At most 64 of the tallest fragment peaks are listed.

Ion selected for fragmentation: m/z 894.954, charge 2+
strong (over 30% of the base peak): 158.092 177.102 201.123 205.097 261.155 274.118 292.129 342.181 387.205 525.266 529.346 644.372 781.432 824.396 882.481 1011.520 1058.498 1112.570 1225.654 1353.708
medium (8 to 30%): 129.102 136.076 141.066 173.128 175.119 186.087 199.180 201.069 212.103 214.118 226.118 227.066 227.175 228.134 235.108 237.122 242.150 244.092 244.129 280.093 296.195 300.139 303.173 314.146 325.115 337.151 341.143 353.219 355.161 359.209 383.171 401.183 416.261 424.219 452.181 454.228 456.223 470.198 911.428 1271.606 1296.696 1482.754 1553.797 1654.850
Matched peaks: 261.155: y2, 424.219: y3, 525.266: y4, 824.396: y7, 911.428: y8, 1058.498: y9, 1271.606: y11, 205.097: b2, 292.129: b3, 129.102: y1-H2O, 244.129: y2-NH3, 274.118: b3-H2O, 387.205: b4-H2O, 177.102: a2, 300.139: internal PCV, 401.183: internal PCVT, 136.076: immonium Y
Plausible peptides:
1) GFSLINVFSPCVTYNK: 0.99
Chemical formula: C83H125N19O23S
Calculated monoisotopic mass: 1787.8916 Da
Cleavages seen: 9 of 15
Protein match: Acceptor oxidoreductase, beta subunit, pyruvate/2-ketoisovalerate family protein (BG04_1030, A0A0B6ANJ1)
Protein's organism: Priestia megaterium
Order taken from the database: G1-F2, N6-V7, P10-V12, N15-K16

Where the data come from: The material is from Priestia megaterium NBRC 15308 = ATCC 14581. Sample details: strain: NBRC 15308 (ATCC 14581). The sample was digested using trypsin. The instrument was Q Exactive.